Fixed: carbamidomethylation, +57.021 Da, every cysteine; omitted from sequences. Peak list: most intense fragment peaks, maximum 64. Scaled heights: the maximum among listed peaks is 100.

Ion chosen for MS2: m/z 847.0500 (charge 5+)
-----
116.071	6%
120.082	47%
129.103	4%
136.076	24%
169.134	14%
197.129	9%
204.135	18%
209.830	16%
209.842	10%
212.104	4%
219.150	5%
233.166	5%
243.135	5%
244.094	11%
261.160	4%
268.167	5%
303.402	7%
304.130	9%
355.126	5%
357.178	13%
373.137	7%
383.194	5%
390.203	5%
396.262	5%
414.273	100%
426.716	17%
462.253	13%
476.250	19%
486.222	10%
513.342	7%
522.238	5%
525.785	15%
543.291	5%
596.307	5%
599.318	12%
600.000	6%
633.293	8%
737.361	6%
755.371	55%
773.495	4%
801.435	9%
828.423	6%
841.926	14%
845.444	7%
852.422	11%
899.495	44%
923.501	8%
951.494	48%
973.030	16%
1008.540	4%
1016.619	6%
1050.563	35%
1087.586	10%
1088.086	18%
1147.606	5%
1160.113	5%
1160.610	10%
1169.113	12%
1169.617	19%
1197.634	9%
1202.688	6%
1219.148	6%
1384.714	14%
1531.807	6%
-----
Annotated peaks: [(120.082, "immonium F"), (129.103, "y1-H2O"), (136.076, "immonium Y"), (169.134, "internal-PV-CO"), (197.129, "internal-PV"), (204.135, "y2"), (233.166, "internal-FL-CO"), (243.135, "internal-LE"), (244.094, "internal-EN"), (261.160, "internal-FL"), (268.167, "internal-PVA"), (355.126, "internal-ENE-H2O"), (357.178, "internal-LEN"), (373.137, "internal-ENE"), (383.194, "internal-PVAD"), (390.203, "internal-FLE"), (396.262, "y4-H2O"), (414.273, "y4"), (426.716, "b8++"), (476.250, "b9++"), (486.222, "internal-LENE"), (513.342, "y5"), (525.785, "b10++"), (543.291, "b5"), (596.307, "internal-PVADNV"), (599.318, "b11++"), (600.000, "y17+++"), (737.361, "b7-H2O"), (755.371, "b7"), (773.495, "y7"), (801.435, "y15++"), (841.926, "b15++"), (852.422, "b8"), (899.495, "y17++"), (923.501, "a9"), (951.494, "b9"), (973.030, "y18++"), (1008.540, "y19++"), (1016.619, "y9"), (1050.563, "b10"), (1087.586, "y21++"), (1088.086, "y21++ M+1"), (1160.113, "y22-H2O++"), (1160.610, "y22-NH3++"), (1169.113, "y22++"), (1169.617, "y22++ M+1"), (1197.634, "b11"), (1202.688, "y11")]
Peptide call: SAIRDPDPVVFLENELVYGTAFPVADNVADKDFLVPIGK
Confidence: secure
Also possible: none
Elemental formula: C195H300N46O59
Calculated monoisotopic mass: 4230.1889 Da
Precursor mass error: +5.8 ppm
Matched intensity: 85%
Bonds covered: 19 of 38
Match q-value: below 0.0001
Protein: Pyruvate dehydrogenase E1 component subunit beta, mitochondrial (Pdhb, Q7K5K3)
Protein positions: 185-223
Taxon: Drosophila melanogaster
Residues whose order the peaks leave open: S1-D5, P6-D7, L12-E15, L16-V17, G19-T20, P23-V24, A25-V28, A29-D30, K31-D32, F33-L34, P36-I37, G38-K39

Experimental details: Species sampled: Drosophila melanogaster. For digestion, trypsin was used. Fragmentation was done with HCD.